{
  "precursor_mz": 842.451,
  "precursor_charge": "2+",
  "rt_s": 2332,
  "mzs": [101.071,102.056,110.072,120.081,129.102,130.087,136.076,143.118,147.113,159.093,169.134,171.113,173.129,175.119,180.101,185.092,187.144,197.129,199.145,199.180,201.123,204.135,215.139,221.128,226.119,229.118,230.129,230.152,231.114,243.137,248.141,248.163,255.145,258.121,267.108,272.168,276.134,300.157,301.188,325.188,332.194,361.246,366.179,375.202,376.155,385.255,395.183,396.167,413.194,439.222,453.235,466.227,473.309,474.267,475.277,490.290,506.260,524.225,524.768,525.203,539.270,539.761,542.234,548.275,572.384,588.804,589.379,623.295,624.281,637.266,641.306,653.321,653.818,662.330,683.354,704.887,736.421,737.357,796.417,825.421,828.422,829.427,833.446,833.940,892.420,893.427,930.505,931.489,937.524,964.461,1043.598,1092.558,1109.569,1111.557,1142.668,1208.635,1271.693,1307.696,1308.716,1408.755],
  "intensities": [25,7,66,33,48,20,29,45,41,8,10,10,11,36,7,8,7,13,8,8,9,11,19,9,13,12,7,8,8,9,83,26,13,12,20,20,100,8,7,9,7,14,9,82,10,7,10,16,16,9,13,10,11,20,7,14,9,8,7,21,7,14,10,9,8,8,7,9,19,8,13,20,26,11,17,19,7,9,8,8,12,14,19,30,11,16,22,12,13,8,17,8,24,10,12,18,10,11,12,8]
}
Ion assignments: 276.134 b2; 248.141 a2; 110.072 imm H; 129.102 y1-18; 143.118 internal IG-28; 147.113 y1; 120.081 imm F; 833.940 parent-17(2+); 248.163 y2; 653.818 b11-17(2+); 101.071 a1; 930.505 y8; 525.203 b4-17; 267.108 internal HE; 653.321 b11-18(2+); 130.087 y1-17; 833.446 parent-18(2+); 215.139 internal IT; 704.887 y12(2+); 624.281 b5-17; 1043.598 y9; 413.194 b3; 396.167 b3-17; 361.246 y3; 490.290 y4; 539.761 b9-17(2+); 197.129 internal IT-18; 641.306 b5; 1142.668 y10; 258.121 b2-18; 229.118 internal EV; 662.330 b11(2+); 466.227 b8-17(2+); 395.183 b3-18; 171.113 internal IG; 542.234 b4; 1271.693 y11; 623.295 b5-18; 201.123 internal EV-28; 548.275 b9(2+); 737.357 b6-17; 243.137 internal EI; 366.179 internal HEV; 1408.755 y12; 230.152 y2-18; 524.225 b4-18; 588.804 b10-18(2+); 539.270 b9-18(2+); 736.421 y6; 102.056 imm E; 187.144 internal IT-28
Match: QFHEVIGHFVEITK - 0.99
Mods: none
Chemical formula: C79H118N20O21
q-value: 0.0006
Observed mass: 1682.887 Da
Order taken from the database: Q1-F2, G7-H8

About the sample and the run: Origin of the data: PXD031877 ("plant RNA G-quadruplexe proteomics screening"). Species of origin: Arabidopsis thaliana. Conditions of this sample: material: 7-day-old seedling lysate. The digest was prepared with trypsin. Mass spectrometer used: Q Exactive HF-X.